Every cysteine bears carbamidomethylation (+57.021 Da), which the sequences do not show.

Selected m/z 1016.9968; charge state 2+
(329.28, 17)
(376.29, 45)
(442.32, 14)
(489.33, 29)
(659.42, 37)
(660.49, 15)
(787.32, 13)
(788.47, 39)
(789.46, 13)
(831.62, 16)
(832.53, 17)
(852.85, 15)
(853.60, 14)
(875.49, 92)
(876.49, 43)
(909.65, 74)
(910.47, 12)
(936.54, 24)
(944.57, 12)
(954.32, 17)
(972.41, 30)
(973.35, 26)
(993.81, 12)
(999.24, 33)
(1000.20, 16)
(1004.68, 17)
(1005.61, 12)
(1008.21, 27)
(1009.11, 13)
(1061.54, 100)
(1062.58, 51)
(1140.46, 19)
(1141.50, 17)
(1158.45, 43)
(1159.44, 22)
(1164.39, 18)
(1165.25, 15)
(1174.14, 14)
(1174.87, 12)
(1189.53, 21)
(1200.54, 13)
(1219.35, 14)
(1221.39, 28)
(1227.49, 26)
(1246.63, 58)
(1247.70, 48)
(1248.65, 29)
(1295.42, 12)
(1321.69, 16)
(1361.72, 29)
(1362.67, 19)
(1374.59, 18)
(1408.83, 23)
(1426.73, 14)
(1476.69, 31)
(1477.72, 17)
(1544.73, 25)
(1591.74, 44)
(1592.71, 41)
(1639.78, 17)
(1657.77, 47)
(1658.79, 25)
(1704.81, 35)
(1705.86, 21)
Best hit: SQILDDDGQWSEGLISAAK
How sure: 99%
Modifications: none | Mass error: +2.0 ppm | Explained intensity: 74% | Precursor neutral mass: 2031.979 Da | Residues whose order the peaks leave open: S1-Q2, G13-L14, S16-K19
Marked peaks:
- y10, 1061.54
- y9, 875.49
- y17²⁺, 909.65
- y12, 1246.63
- y10 iso1, 1062.58
- y12 iso1, 1247.70
- b15, 1657.77
- y4, 376.29
- y15, 1591.74
- y9 iso1, 876.49
- b10, 1158.45
- y15 iso1, 1592.71
- y8, 788.47
- y7, 659.42
- y16, 1704.81
- y14, 1476.69
- b9, 972.41
- y13, 1361.72
- y5, 489.33
- parent-H2O²⁺, 1008.21
- b11-H2O, 1227.49
- b14, 1544.73
- b15 iso1, 1658.79
- b10 iso1, 1159.44
- y11, 1189.53
- y16 iso1, 1705.86
- y13 iso1, 1362.67
- b10-H2O, 1140.46
- b12, 1374.59
- y14 iso1, 1477.72
- b3, 329.28
- b15-H2O, 1639.78
- b9-H2O, 954.32
- y16²⁺, 852.85
- y7 iso1, 660.49
- b4, 442.32
- b7, 787.32
- y8 iso1, 789.46

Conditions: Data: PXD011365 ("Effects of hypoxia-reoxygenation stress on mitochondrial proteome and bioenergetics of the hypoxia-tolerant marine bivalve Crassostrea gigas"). The sample comes from Magallana gigas. Sample conditions: material: gill mitochondria; extract: phosphoprotein-enriched mitochondrial proteins. Enzyme: trypsin. Fragment tolerance: 0.5 m/z.